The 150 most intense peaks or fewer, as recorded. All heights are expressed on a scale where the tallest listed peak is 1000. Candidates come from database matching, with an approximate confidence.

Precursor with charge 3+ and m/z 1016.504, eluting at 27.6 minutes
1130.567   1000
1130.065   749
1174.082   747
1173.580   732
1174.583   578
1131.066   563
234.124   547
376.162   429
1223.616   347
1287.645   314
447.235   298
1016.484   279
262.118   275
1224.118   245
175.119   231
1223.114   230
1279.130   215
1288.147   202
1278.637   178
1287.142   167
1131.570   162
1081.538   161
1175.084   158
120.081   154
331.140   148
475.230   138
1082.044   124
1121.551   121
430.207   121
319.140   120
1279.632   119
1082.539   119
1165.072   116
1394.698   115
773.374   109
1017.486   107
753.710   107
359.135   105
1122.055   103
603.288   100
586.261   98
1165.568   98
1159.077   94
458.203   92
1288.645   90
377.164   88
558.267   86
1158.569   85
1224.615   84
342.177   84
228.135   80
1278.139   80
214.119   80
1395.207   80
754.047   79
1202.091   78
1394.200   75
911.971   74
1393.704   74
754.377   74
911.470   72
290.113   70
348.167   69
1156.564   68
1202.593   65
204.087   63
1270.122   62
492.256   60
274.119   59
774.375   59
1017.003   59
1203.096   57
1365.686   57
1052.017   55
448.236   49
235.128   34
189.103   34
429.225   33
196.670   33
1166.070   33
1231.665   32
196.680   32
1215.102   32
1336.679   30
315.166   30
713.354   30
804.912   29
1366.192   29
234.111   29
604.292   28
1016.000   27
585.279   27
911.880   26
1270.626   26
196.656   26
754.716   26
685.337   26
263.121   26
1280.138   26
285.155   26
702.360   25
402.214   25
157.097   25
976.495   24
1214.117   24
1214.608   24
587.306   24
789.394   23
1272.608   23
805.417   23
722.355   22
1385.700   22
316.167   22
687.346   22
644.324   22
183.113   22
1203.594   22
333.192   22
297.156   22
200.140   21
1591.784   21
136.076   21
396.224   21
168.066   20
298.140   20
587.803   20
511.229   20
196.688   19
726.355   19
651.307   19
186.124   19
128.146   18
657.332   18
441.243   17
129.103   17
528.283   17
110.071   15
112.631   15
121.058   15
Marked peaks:
110.071: imm(H)
120.081: imm(F)
129.103: GV-CO internal
157.097: GV internal
175.119: y(1)
186.124: NV-CO internal
200.140: VQ-CO internal
214.119: NV internal
228.135: VQ internal
234.124: a(2)
235.128: a(2) M+1
262.118: b(2)
263.121: b(2) M+1
285.155: GVQ internal
297.156: QVS-H2O internal
315.166: QVS internal
319.140: b(3)
342.177: GGVQ internal
348.167: a(4)
376.162: b(4)
377.164: b(4) M+1
447.235: a(5)
448.236: a(5) M+1
475.230: b(5)
585.279: b(6)-H2O
586.261: b(6)-NH3
587.306: y(8)^2+
587.803: y(8)^2+ M+1
603.288: b(6)
604.292: b(6) M+1
644.324: y(9)^2+
651.307: PPNENV internal
685.337: b(7)-NH3
702.360: b(7)
773.374: y(5)
774.375: y(5) M+1
789.394: b(8)
804.912: y(12)^2+
805.417: y(12)^2+ M+1
911.470: y(14)^2+
911.971: y(14)^2+ M+1
1081.538: y(17)^2+
1082.044: y(17)^2+ M+1
1082.539: y(17)^2+ M+2
1121.551: y(18)-NH3^2+
1122.055: y(18)-NH3^2+ M+1
1130.065: y(18)^2+
1130.567: y(18)^2+ M+1
1131.066: y(18)^2+ M+2
1131.570: y(18)^2+ M+3
1156.564: y(8)-NH3
1165.072: y(19)-NH3^2+
1165.568: y(19)-NH3^2+ M+1
1166.070: y(19)-NH3^2+ M+2
1214.117: y(20)-H2O^2+
1214.608: y(20)-H2O^2+ M+1
1215.102: y(20)-H2O^2+ M+2
1223.114: y(20)^2+
1223.616: y(20)^2+ M+1
1224.118: y(20)^2+ M+2
1224.615: y(20)^2+ M+3
1278.139: y(21)-H2O^2+
1278.637: y(21)-NH3^2+
1279.130: y(21)-NH3^2+ M+1
1279.632: y(21)-NH3^2+ M+2
1280.138: y(21)-NH3^2+ M+3
1287.142: y(21)^2+
1287.645: y(9)
1288.645: y(9) M+1
1336.679: y(22)^2+
1393.704: y(24)^2+
1394.200: y(24)^2+ M+1
1394.698: y(24)^2+ M+2
1395.207: y(24)^2+ M+3
1591.784: y(12)-NH3
Peptide candidates: {"(+57.02)-GFGGVQVSPPNENVAIHNPFRPWWER": "75%"}

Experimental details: Organism: Homo sapiens. Enzyme: trypsin. The mass spectrometer was Q Exactive HF.